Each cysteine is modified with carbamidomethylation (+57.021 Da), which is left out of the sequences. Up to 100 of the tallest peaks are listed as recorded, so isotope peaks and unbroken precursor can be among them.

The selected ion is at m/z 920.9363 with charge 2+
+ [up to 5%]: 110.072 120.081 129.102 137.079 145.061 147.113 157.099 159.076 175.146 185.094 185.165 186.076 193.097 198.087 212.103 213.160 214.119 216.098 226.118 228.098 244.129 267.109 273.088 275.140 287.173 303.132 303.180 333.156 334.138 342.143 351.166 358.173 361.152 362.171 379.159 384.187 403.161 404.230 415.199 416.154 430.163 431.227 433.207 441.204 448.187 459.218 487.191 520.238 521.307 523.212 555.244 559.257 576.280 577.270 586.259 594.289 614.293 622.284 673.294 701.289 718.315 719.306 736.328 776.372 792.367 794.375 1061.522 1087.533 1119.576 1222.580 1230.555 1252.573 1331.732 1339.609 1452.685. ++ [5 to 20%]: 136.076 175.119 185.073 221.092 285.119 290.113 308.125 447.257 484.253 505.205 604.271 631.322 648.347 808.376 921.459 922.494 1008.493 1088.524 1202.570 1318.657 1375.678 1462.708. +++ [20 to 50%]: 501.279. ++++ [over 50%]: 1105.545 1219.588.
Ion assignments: 175.119 y1 +R; 303.180 y2 +Q; 404.230 y3 +T; 501.279 y4 +P; 648.347 y5 +F; 808.376 y6 +C; 1008.493 y8 +SL; 1105.545 y9 +P; 1219.588 y10 +N; 1318.657 y11 +V; 1375.678 y12 +G; 1462.708 y13 +S; 221.092 b2 +YG; 308.125 b3 +S; 379.159 b4 +A; 523.212 b6 +SG; 622.284 b7 +V; 736.328 b8 +N; 484.253 y4-NH3; 631.322 y5-NH3; 1087.533 y9-H2O; 1088.524 y9-NH3; 1202.570 y10-NH3; 290.113 b3-H2O; 361.152 b4-H2O; 448.187 b5-H2O; 505.205 b6-H2O; 604.271 b7-H2O; 718.315 b8-H2O; 719.306 b8-NH3; 193.097 a2; 351.166 a4; 594.289 a7; 129.102 internal GV-CO; 145.061 internal GS; 157.099 internal GV; 159.076 internal SA; 185.094 internal PS; 198.087 internal GSA-H2O; 212.103 internal NP; 214.119 internal VN; 216.098 internal GSA; 226.118 internal SGV-H2O; 244.129 internal SGV; 303.132 internal GSAS; 358.173 internal SGVN; 120.081 immonium F; 136.076 immonium Y; 137.079 immonium Y+i
Peptide matches:
1. YGSASGVNPSLCFPTQR (confidence 0.99)
Modified residues: only the fixed ones; Calculated monoisotopic mass: 1839.8574 Da; Precursor error: +0.4 ppm; Share of listed intensity explained: 75%; Cleavages seen: 14 of 16; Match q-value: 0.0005; Observed mass: 1839.858 Da

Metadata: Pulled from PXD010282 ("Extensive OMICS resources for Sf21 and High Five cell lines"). Organisms in this study: Spodoptera frugiperda and Trichoplusia ni. Peptides were generated by digestion with trypsin. Fragment peaks have been charge-reduced to 1+ wherever their charge could be determined.